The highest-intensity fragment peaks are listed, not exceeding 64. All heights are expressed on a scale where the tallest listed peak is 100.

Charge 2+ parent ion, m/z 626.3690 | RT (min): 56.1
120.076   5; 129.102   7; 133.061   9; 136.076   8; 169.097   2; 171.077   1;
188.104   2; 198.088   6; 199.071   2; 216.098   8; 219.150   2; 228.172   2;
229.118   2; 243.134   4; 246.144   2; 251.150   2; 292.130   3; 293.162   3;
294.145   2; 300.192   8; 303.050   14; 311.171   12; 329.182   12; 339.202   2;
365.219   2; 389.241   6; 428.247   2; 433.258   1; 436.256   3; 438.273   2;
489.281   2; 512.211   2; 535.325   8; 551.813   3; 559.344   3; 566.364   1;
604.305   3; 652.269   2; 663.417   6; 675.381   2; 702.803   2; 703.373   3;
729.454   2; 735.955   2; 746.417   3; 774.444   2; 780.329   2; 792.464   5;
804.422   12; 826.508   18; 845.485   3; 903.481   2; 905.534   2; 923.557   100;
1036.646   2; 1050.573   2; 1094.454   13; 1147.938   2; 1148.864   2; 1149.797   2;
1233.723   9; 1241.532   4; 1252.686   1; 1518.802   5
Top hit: QSLPPGLAVKEL - very high, 99%
Elemental formula: C57H98N14O17
Theoretical neutral mass: 1250.7234 Da
Precursor error: +0.0 ppm
Matched intensity: 57%
Backbone bonds with an ion: 6 of 11
Measured neutral mass: 1250.723 Da
Ions assigned: 188.104 is a2, 198.088 is b2-H2O, 199.071 is b2-NH3, 216.098 is b2, 228.172 is internal-VK, 243.134 is y2-H2O, 311.171 is b3-H2O, 329.182 is b3, 339.202 is internal-PGLA, 365.219 is internal-LPPG, 389.241 is y3, 436.256 is internal-PPGLA, 438.273 is internal-PGLAV, 535.325 is internal-PPGLAV, 551.813 is b11-H2O 2+, 559.344 is y5, 566.364 is internal-PGLAVK, 675.381 is b7-H2O, 729.454 is y7, 746.417 is b8-H2O, 826.508 is y8, 845.485 is b9-H2O, 905.534 is y9-H2O, 923.557 is y9, 1036.646 is y10

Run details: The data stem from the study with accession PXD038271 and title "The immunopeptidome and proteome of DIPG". The sample under study is from Homo sapiens. Sample details: strain: SU-DIPG35; material: cultured cells; health: diffuse intrinsic pontine glioma; medium: tumor stem medium; extract: HLA-A2 peptide pull-down (BB7.2); method: Q Exactive Plus, nanoLC-MS/MS DDA. The experiment did not involve protease digestion of the sample.